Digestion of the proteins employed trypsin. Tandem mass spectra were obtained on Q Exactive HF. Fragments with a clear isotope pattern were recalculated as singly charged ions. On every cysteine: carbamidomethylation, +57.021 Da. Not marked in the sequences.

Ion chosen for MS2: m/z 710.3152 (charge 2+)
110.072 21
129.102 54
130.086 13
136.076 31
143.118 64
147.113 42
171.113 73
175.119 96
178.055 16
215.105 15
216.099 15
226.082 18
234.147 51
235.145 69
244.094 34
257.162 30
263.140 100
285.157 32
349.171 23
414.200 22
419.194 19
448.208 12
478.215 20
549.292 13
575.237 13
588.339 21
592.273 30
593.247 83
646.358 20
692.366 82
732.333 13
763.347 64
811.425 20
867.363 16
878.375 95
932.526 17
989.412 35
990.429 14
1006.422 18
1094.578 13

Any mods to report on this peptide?
No, none to report.

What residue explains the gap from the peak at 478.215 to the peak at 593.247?
Gap of 115.032 observed, consistent with residue mass 115.027 for aspartate (D).

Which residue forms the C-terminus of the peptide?
K, that is, lysine.

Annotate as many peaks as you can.
878.375 y8, 593.247 y5, 171.113 b2, 143.118 a2, 763.347 y7, 129.102 y1-H2O, 234.147 y2, 147.113 y1, 989.412 y9-NH3, 244.094 internal-NE, 285.157 b3, 257.162 a3, 349.171 y3, 414.200 b4, 478.215 y4, 226.082 internal-NE-H2O, 1006.422 y9, 216.099 internal-NE-CO, 130.086 y1-NH3, 575.237 y5-H2O

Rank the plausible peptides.
VANEQDGIDEDSK
Estimated confidence: confident, 99%

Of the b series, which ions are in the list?
b2, b3 and b4.